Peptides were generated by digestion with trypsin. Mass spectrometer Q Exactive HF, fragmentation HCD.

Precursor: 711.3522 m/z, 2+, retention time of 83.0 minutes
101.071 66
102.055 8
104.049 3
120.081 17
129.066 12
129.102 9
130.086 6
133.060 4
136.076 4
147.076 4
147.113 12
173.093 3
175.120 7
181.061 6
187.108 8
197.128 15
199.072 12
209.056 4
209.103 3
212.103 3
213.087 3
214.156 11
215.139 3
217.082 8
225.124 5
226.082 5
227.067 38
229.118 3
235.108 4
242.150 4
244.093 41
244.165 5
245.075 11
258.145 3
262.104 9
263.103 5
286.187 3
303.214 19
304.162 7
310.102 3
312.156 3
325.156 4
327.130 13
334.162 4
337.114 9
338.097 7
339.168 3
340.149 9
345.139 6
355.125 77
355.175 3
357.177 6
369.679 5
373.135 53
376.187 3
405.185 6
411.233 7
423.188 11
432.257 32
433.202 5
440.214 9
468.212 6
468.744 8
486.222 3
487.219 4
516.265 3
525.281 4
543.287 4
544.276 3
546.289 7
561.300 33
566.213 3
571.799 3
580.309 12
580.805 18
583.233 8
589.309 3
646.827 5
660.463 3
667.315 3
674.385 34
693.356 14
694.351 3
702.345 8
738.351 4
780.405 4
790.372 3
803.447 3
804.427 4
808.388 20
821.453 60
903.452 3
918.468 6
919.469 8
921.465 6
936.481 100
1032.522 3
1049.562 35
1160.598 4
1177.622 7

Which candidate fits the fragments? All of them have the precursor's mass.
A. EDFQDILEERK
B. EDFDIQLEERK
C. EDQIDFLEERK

Answer: C, EDQIDFLEERK. Matching the b and y ions to the spectrum gives 9 for A, 9 for B and 17 for C.

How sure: 99%
Fragment assignments:
  101.071 imm. Q
  102.055 a1+
  120.081 imm. F
  129.102 y1-H2O+
  130.086 y1-NH3+
  147.113 y1+
  214.156 int(QI-CO)
  217.082 a2+
  227.067 b2-H2O+
  229.118 int(ID)
  235.108 int(DF-CO)
  242.150 int(QI)
  244.093 int(DQ)
  245.075 b2+
  263.103 int(DF)
  286.187 y2-NH3+
  303.214 y2+
  345.139 a3+
  355.125 b3-H2O+
  357.177 int(DQI)
  373.135 b3+
  376.187 int(IDF)
  411.233 y6++
  432.257 y3+
  468.212 b4-H2O+
  468.744 y7++
  486.222 b4+
  525.281 y8++
  543.287 y4-H2O+
  544.276 y4-NH3+
  561.300 y4+
  580.309 y9-H2O++
  580.805 y9-NH3++
  583.233 b5-H2O+
  589.309 y9++
  646.827 y10++
  674.385 y5+
  702.345 parent-H2O++
  803.447 y6-H2O+
  804.427 y6-NH3+
  821.453 y6+
  918.468 y7-H2O+
  936.481 y7+
  1049.562 y8+
  1160.598 y9-NH3+
  1177.622 y9+